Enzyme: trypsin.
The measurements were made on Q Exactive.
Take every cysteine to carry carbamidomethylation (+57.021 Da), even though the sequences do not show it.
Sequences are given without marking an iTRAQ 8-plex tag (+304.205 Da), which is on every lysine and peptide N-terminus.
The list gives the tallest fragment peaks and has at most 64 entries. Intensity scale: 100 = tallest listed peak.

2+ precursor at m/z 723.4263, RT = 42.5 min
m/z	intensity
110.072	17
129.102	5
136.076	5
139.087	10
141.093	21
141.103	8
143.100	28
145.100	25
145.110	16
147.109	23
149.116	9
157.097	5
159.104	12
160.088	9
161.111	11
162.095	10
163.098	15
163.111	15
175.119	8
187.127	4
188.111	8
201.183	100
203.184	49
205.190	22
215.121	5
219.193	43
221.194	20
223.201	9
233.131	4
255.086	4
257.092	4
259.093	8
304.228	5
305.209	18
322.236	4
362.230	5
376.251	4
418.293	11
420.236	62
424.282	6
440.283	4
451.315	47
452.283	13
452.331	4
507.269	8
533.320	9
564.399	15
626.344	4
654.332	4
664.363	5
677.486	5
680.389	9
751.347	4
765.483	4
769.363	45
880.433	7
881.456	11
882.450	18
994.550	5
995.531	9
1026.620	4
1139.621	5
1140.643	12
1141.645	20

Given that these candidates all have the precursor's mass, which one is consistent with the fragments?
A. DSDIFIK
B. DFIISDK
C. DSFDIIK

DSFDIIK, labeled C.

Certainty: near certain, 99%
Fragment annotation: 305.209 (whole tag); 420.236 (b1); 451.315 (y1); 507.269 (b2); 564.399 (y2); 626.344 (a3); 654.332 (b3); 677.486 (y3); 751.347 (b4-H2O); 769.363 (b4); 882.450 (b5); 995.531 (b6); 1026.620 (y6)